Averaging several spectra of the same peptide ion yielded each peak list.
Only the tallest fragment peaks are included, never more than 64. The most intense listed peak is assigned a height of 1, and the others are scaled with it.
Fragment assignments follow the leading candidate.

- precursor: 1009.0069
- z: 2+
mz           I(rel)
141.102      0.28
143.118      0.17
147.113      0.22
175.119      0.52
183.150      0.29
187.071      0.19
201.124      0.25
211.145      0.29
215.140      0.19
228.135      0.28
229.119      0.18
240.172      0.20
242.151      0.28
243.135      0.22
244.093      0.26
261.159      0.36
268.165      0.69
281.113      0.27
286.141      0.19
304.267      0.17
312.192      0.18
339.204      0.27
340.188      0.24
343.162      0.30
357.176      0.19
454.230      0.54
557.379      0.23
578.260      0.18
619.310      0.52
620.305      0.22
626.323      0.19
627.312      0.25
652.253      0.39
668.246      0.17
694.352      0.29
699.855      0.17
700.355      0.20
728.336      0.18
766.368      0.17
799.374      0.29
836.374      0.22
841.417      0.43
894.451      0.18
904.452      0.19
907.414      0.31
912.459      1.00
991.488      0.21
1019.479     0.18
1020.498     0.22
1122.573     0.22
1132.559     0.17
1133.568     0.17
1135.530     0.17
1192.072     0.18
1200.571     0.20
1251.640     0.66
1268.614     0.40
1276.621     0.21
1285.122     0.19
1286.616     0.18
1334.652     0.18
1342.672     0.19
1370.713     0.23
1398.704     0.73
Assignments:
y2: 281.113
y6: 619.310
y7: 766.368
b2: 229.119
b3: 286.141
b4: 357.176
b7: 694.352
b8: 841.417
b9: 912.459
b12: 1251.640
b12++: 626.323
b13: 1398.704
b13++: 699.855
b9-H2O: 894.451
b10-H2O: 991.488
a2: 201.124
a13: 1370.713
internal AVA: 242.151
internal DGA: 244.093
internal PAV: 268.165
internal PAVA: 339.204
internal PLE: 340.188
internal PAVAD: 454.230
y6 13C: 620.305
b13++ 13C: 700.355
Candidate: LDGASLHFAPLEFPAVADF
Estimated confidence: confident, 99%
Other possibilities: nothing close
Chemical formula: C96H137N21O27
Monoisotopic mass: 2015.9993 Da
Intensity explained: 48%
Bond coverage: 9 of 18
Protein match: Uridine phosphorylase (udp, P12758)
Location: 116-134
Taxon: Escherichia coli

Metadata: Organism of origin: Escherichia coli. Fragmentation technique: HCD.